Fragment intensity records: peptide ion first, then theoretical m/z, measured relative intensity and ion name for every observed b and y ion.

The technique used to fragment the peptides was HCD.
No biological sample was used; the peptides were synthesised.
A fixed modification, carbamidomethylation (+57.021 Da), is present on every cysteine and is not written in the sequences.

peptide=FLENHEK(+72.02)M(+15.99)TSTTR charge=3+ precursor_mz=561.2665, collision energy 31
175.119 91 y1
232.627 1 y4++
261.160 71 b2
276.167 13 y2
321.156 7 b5++
356.668 3 y6++
377.214 31 y3
456.726 2 y7++
464.246 53 y4
504.245 1 b4
565.294 87 y5
589.777 39 y9++
609.777 2 b9++
641.304 12 b5
646.799 34 y10++
653.293 3 b10++
703.816 18 b11++
711.320 100 y11++
712.329 71 y6
754.340 1 b12++
767.862 84 y12++
770.347 7 b6
912.445 25 y7
1041.488 30 y8
1178.547 5 y9
1292.590 1 y10

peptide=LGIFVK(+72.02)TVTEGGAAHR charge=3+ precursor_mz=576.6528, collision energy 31
171.113 41 b2
175.119 69 y1
256.140 19 y5++
284.197 18 b3
284.651 2 y6++
365.729 11 b6++
416.252 1 b7++
431.265 3 b4
449.230 9 y9++
499.754 4 y10++
511.274 18 y5
568.295 74 y6
599.812 27 y11++
649.347 5 y12++
697.338 33 y7
722.881 28 y13++
730.450 5 b6
777.420 2 b15++
798.385 100 y8
807.934 4 y15++
831.497 1 b7
897.454 16 y9
998.501 50 y10
1198.617 8 y11

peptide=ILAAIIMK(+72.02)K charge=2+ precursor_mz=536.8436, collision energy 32
147.113 14 y1
227.175 85 b2
298.213 34 b3
347.229 32 y2
352.722 5 y5++
369.250 21 b4
478.269 48 y3
482.334 3 b5
591.353 38 y4
704.438 25 y5
775.475 31 y6
846.512 100 y7
959.596 20 y8

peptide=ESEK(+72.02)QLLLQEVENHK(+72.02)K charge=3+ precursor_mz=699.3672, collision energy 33
147.113 87 y1
217.082 21 b2
346.124 28 b3
347.229 39 y2
413.725 21 y6++
484.288 29 y3
598.331 32 y4
598.817 55 y9++
655.359 61 y10++
674.299 26 b5
711.901 41 y11++
727.373 65 y5
775.930 41 y12++
826.442 57 y6
955.484 100 y7
1083.543 71 y8
1196.627 66 y9
1309.711 23 y10

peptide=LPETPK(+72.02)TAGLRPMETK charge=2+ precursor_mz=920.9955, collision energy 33
147.113 35 y1
211.144 50 b2
248.160 30 y2
340.187 41 b3
441.234 47 b4
700.882 52 y12++
751.406 21 y13++
931.503 35 y8
1002.540 41 y9
1080.594 23 b10
1103.588 33 y10
1303.704 30 y11
1400.757 100 y12

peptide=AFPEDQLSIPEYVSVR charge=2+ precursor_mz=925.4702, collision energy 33
175.119 100 y1
361.219 4 y3
623.351 5 y5
688.294 7 b6
849.446 52 y7
962.531 9 y8
1049.563 32 y9
1162.647 13 y10
1290.705 9 y11
1405.732 12 y12
1631.828 6 y14

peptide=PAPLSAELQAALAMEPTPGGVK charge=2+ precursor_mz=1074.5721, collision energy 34
147.113 16 y1
169.097 26 b2
266.150 12 b3
360.224 8 y4
379.234 14 b4
457.277 100 y5
466.266 6 b5
655.377 79 y7
666.346 14 b7
779.430 8 b8
784.420 19 y8
915.460 16 y9
978.525 8 b10
986.498 26 y10
1049.563 9 b11
1099.582 17 y11
1170.619 20 y12
1241.656 19 y13
1369.714 15 y14
1482.798 12 y15

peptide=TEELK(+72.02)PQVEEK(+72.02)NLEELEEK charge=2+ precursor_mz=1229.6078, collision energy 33
147.113 8 y1
231.098 53 b2
276.155 13 y2
360.140 100 b3
473.224 36 b4
518.282 15 y4
647.325 17 y5
673.340 10 b5
776.367 17 y6
889.451 16 y7
893.441 14 y14++
993.499 11 y15++
1003.494 27 y8
1203.610 14 y9
1332.653 17 y10
1461.696 22 y11
1560.764 16 y12
1785.875 86 y14

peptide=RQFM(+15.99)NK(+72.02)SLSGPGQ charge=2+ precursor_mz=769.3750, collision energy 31
147.076 46 y1
204.098 22 y2
285.167 6 b2
301.151 100 y3
358.172 71 y4
445.204 29 y5
447.219 41 b6++
553.761 3 y10++
558.288 4 y6
579.271 1 b4
619.303 48 b10++
693.314 6 b5
696.340 3 b12++
845.436 4 y8
893.430 8 b6
959.479 2 y9
980.462 20 b7
1093.546 24 b8
1180.578 33 b9
1237.599 35 b10
1253.583 4 y11
1381.642 3 y12
1391.674 1 b12

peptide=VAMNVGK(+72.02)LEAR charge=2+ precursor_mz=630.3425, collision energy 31
171.113 52 b2
175.119 39 y1
246.156 19 y2
302.153 8 b3
375.199 20 y3
416.196 18 b4
422.748 10 y7++
488.283 23 y4
515.265 11 b5
545.290 5 y9++
688.399 8 y5
745.420 100 y6
844.489 30 y7
958.532 62 y8
1089.572 17 y9
1160.609 14 y10

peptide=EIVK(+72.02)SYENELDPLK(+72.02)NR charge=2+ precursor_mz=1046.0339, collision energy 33
175.119 22 y1
243.134 22 b2
289.162 10 y2
489.278 11 y3
699.415 100 y5
814.442 11 y6
927.526 17 y7
1170.611 17 y9
1299.654 21 y10
1462.717 14 y11
1549.749 26 y12

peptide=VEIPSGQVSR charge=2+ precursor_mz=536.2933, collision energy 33
175.119 3 y1
229.118 56 b2
262.151 1 y2
317.169 1 y6++
342.202 2 b3
361.219 1 y3
365.696 28 y7++
422.238 3 y8++
439.255 1 b4
489.278 1 y4
546.299 6 y5
633.331 14 y6
730.384 100 y7
843.468 12 y8
972.511 2 y9

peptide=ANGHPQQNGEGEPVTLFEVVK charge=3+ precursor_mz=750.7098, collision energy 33
147.113 36 y1
173.128 17 y3++
186.087 8 b2
243.109 9 b3
246.181 11 y2
345.250 9 y3
380.168 31 b4
424.194 3 b8++
452.705 11 b9++
474.292 11 y4
477.220 3 b5
516.310 29 y9++
545.737 8 b11++
605.279 18 b6
621.361 26 y5
733.338 19 b7
734.445 19 y6
835.492 83 y7
847.381 18 b8
904.402 11 b9
934.561 24 y8
1031.614 100 y9
1033.445 22 b10
1090.466 19 b11
1217.678 12 y11
1219.509 44 b12